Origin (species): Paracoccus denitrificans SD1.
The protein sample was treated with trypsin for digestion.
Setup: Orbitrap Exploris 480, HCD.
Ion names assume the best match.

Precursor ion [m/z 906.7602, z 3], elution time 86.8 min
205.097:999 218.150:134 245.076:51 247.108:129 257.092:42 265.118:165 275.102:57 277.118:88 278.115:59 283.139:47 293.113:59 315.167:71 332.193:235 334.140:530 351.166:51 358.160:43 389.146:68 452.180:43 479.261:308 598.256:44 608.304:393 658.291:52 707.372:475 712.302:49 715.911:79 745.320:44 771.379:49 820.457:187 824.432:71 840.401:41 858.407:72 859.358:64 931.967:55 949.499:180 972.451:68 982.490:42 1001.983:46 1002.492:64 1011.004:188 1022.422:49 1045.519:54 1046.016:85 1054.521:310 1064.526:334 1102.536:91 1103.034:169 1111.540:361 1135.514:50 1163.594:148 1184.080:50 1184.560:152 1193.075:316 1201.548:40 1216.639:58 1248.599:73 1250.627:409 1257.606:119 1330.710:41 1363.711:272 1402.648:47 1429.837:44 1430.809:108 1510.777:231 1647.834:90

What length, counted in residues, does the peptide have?
24 residues long.

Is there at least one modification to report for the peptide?
No, none to report.

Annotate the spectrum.
- b2, 205.097
- b3, 334.140
- y6, 707.372
- y11, 1250.627
- y5, 608.304
- y20++, 1111.540
- y9, 1064.526
- y21++, 1193.075
- y19++, 1054.521
- y4, 479.261
- y12, 1363.711
- y3, 332.193
- y13, 1510.777
- y18++, 1011.004
- y7, 820.457
- y8, 949.499
- y20-NH3++, 1103.034
- EY-CO internal, 265.118
- y21-NH3++, 1184.560
- y10, 1163.594
- y2, 218.150
- y20-H2O++, 1102.536
- y14, 1647.834
- FE internal, 277.118
- y19-H2O++ isotope, 1046.016
- y3-NH3, 315.167
- y18-NH3++, 1002.492
- YN internal, 278.115
- EY internal, 293.113
- EY-H2O internal, 275.102
- y16++, 931.967
- y19-H2O++, 1045.519
- DE internal, 245.076
- DEI internal, 358.160
- y17++, 982.490

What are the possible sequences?
GFEYNSGTNTHFLSVDEIVEFNAK (almost certain)

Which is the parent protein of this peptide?
Polysaccharide biosynthesis protein CapD (Pden_0093, A1AY66), residues 307 to 330.

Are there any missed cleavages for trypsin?
The peptide contains none.